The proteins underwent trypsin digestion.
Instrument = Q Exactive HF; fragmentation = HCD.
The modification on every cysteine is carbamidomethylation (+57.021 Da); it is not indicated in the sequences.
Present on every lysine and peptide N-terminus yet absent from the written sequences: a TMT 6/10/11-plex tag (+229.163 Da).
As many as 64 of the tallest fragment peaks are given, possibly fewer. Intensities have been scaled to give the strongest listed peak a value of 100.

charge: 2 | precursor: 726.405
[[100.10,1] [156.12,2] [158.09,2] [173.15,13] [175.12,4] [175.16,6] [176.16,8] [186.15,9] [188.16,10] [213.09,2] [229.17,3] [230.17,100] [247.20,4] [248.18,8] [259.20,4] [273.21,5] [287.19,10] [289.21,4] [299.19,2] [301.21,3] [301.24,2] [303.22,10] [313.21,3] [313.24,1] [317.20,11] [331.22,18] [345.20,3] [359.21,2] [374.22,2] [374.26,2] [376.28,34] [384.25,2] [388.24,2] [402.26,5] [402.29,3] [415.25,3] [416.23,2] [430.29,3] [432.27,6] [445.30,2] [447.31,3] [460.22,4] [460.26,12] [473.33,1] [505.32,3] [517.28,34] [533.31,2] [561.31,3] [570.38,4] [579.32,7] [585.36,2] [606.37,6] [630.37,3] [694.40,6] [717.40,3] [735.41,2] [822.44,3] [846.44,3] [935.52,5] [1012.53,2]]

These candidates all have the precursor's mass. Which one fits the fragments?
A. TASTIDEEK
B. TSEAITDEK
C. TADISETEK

The peptide is TADISETEK (C). Per candidate, the matched b and y ions number 5 for A, 4 for B and 12 for C.

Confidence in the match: 99%
Marked peaks: y1 (376.28), y2 (505.32), y3 (606.37), y4 (735.41), y5 (822.44), y6 (935.52), b1 (331.22), b2 (402.26), b3 (517.28), b4 (630.37), b5 (717.40), b6 (846.44), b2-H2O (384.25), a1 (303.22), a2 (374.26), tag ion (230.17)